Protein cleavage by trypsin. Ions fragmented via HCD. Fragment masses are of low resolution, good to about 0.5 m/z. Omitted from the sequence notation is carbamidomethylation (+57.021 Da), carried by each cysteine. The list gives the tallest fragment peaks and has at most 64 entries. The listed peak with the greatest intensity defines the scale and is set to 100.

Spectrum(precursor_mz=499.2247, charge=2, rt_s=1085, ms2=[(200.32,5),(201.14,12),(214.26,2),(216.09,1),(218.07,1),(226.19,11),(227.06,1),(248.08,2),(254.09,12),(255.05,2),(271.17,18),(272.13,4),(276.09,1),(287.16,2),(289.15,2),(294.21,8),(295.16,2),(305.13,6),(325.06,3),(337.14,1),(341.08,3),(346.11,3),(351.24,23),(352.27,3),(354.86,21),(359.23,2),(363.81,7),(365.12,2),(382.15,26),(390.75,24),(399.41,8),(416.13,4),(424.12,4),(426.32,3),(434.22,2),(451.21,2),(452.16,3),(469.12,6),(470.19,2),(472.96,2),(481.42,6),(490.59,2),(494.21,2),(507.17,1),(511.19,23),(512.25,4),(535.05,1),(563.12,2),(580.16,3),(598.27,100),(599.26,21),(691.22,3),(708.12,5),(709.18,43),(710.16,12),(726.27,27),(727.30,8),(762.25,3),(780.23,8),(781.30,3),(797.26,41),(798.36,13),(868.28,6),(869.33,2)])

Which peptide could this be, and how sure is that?
EAAQSCGFK (99%)

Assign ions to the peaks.
y2 = 294.21 | y3 = 351.24 | y4 = 511.19 | y5 = 598.27 | y6 = 726.27 | y6 2+ = 363.81 | y7 = 797.26 | y7 2+ = 399.41 | b2 = 201.14 | b3 = 272.13 | y5-H2O = 580.16 | y6-NH3 = 709.18 | y6-H2O 2+ = 354.86 | y7-NH3 = 780.23 | b3-H2O = 254.09 | b4-H2O = 382.15 | b5-H2O = 469.12 | y3 M+1 = 352.27 | y4 M+1 = 512.25 | y5 M+1 = 599.26 | y6-NH3 M+1 = 710.16 | y6 M+1 = 727.30 | y7-NH3 M+1 = 781.30 | y7 M+1 = 798.36

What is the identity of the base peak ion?
That peak, m/z 598.27, is y5: the last 5 residues (SCGFK), charge 1+.

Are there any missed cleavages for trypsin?
None present.

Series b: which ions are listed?
b2 and b3.

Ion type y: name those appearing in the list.
y2, y3, y4, y5, y6 and y7.